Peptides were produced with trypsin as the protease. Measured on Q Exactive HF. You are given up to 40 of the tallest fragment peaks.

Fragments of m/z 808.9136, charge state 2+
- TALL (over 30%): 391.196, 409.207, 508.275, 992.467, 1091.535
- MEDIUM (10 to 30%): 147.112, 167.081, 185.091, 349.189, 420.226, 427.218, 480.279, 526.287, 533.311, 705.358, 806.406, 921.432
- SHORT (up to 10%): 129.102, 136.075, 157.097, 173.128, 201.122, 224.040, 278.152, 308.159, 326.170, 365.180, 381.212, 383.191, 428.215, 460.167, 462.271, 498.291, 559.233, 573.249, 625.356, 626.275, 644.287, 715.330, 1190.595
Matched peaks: 147.112 is y1+; 278.152 is y2+; 349.189 is y3+; 420.226 is y4+; 533.311 is y5+; 705.358 is y7+; 806.406 is y8+; 921.432 is y9+; 992.467 is y10+; 1091.535 is y11+; 1190.595 is y12+; 326.170 is b3+; 427.218 is b4+; 526.287 is b5+; 625.356 is b6+; 129.102 is y1-H2O+; 308.159 is b3-H2O+; 409.207 is b4-H2O+; 508.275 is b5-H2O+; 498.291 is a5+; 173.128 is int TV-CO; 201.122 is int TV
Sequence: [Gln->pyro-Glu]-QLTTVVADTGDIAAMK, leaning or [Gln->pyro-Glu]-QITTVVADTGDIAAMK, doubtful
Leucine and isoleucine cannot be told apart here.
Observed mass: 1615.813 Da